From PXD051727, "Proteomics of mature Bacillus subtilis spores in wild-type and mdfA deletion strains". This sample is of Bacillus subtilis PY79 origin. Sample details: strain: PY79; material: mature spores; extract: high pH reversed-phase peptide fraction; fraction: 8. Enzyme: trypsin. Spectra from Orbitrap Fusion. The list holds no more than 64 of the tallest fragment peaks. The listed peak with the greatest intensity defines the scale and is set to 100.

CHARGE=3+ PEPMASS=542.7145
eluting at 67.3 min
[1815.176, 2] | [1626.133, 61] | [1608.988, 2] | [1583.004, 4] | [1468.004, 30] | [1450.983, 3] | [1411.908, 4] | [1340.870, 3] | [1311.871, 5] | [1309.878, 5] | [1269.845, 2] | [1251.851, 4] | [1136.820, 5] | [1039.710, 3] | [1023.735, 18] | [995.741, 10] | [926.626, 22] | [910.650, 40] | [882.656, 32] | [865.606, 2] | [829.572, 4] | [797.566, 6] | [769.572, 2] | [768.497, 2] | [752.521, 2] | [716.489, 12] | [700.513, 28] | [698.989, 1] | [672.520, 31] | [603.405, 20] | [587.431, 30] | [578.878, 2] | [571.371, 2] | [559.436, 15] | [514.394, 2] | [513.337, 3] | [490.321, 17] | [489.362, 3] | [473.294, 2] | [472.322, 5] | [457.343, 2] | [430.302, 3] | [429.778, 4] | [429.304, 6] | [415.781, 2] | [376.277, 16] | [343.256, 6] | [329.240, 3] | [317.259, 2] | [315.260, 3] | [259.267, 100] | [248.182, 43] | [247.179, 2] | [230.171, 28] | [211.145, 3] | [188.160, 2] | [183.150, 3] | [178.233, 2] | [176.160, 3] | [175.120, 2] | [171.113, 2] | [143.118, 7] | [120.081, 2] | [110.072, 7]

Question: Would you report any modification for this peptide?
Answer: The answer is yes: a TMT 6/10/11-plex tag on the N-terminus, a TMT 6/10/11-plex tag on K1 and a TMT 6/10/11-plex tag on K8.

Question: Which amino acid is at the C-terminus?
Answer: Residue: lysine (K).

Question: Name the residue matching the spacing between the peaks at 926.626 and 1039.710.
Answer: Delta = 113.084; match: leucine or isoleucine (L/I) (residue mass 113.084).

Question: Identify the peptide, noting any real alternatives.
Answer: [TMT6plex]-K[TMT6plex]IPLILNK[TMT6plex]
Confidence: high, 99%

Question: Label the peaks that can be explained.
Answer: 230.171 = cleaved tag, 376.277 = y1, 473.294 = y2-17, 490.321 = y2, 559.436 = a1, 587.431 = b1, 603.405 = y3, 672.520 = a2, 700.513 = b2, 716.489 = y4, 769.572 = a3, 797.566 = b3, 829.572 = y5, 882.656 = a4, 910.650 = b4, 926.626 = y6, 995.741 = a5, 1023.735 = b5, 1039.710 = y7, 1136.820 = b6, 1626.133 = precursor

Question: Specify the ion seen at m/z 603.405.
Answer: m/z 603.405 is labelled y3, which refers to the last 3 residues (LNK), charge 1+.